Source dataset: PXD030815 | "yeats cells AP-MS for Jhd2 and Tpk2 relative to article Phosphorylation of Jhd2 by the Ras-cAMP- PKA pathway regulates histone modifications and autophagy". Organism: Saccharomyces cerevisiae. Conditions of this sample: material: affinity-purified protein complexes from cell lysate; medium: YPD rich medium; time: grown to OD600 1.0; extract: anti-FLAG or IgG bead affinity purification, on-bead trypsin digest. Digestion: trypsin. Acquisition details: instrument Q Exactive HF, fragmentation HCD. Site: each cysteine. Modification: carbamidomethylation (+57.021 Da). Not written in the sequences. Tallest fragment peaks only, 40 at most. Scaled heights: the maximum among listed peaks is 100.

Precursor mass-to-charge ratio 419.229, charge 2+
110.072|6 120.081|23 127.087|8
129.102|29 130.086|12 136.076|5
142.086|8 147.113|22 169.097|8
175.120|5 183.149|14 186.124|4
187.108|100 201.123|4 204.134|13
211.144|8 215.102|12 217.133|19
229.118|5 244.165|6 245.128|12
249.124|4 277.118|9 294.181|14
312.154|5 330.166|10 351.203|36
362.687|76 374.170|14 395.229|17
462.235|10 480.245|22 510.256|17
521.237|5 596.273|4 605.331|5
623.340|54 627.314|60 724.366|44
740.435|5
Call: LPFEFGK
Estimated confidence: confident, 99%
Modified residues: none; Monoisotopic mass: 836.4432 Da; Matched intensity: 73%; Bonds covered: 6 of 6; Precursor neutral mass: 836.443 Da; Residues the ladder does not order: none
Peak annotations: imm. F at 120.081; y1-H2O at 129.102; y1-NH3 at 130.086; y1 at 147.113; a2 at 183.149; y2-H2O at 186.124; y2-NH3 at 187.108; y2 at 204.134; b2 at 211.144; internal PF-CO at 217.133; internal PF at 245.128; internal FE-CO at 249.124; internal FE at 277.118; y3 at 351.203; y6++ at 362.687; internal PFE at 374.170; y4-H2O at 462.235; y4 at 480.245; internal PFEF at 521.237; y5 at 627.314; y6 at 724.366